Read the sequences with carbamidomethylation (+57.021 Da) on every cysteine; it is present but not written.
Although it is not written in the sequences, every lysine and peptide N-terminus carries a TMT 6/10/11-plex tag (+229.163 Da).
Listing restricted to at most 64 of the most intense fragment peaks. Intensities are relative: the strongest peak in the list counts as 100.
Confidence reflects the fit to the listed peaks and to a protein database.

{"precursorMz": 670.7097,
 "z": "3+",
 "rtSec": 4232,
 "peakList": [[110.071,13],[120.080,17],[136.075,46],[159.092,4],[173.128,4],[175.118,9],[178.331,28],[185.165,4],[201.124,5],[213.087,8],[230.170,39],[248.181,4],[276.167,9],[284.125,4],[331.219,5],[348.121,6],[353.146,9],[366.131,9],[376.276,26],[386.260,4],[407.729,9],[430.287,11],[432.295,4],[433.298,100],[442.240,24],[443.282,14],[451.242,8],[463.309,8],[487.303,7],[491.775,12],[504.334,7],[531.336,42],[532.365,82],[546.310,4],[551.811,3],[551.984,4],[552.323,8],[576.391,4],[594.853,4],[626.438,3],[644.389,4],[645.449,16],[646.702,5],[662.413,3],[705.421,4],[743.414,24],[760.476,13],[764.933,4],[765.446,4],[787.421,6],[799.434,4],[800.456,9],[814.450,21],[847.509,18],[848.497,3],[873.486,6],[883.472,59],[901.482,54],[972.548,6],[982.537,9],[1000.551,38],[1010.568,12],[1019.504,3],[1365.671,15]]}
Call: TVTPDASVYSDIVGK 0.99
Chemical formula: C84[13C]8H150N18[15N]2O29 | Theoretical neutral mass: 2009.1087 Da | Mass error: -0.7 ppm | Intensity explained: 71% | Bonds covered: 13 of 14 | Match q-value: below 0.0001 | Protein match: TBC1 domain family member 24 (TBC1D24, Q9ULP9) | Residues: 66-80 | Taxon: Homo sapiens | Order not fixed by the main ion series: P4-D5
Fragment matches: 136.075 = imm(Y); 173.128 = VT-CO internal; 201.124 = VT internal; 213.087 = PD internal; 230.170 = whole tag; 284.125 = PDA internal; 331.219 = b1; 348.121 = YSD-H2O internal; 366.131 = YSD internal; 376.276 = y1; 430.287 = b2; 433.298 = y2; 531.336 = b3; 532.365 = y3; 645.449 = y4; 743.414 = b5; 760.476 = y5; 814.450 = b6; 847.509 = y6; 873.486 = a7; 883.472 = b7-H2O; 901.482 = b7; 982.537 = b8-H2O; 1000.551 = b8; 1010.568 = y7; 1365.671 = b11

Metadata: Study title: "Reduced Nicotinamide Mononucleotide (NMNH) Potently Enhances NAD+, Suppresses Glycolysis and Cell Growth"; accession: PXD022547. Sample organism: Homo sapiens. Enzymatic digestion was performed using trypsin. Acquisition details: instrument Orbitrap Fusion Lumos, fragmentation HCD.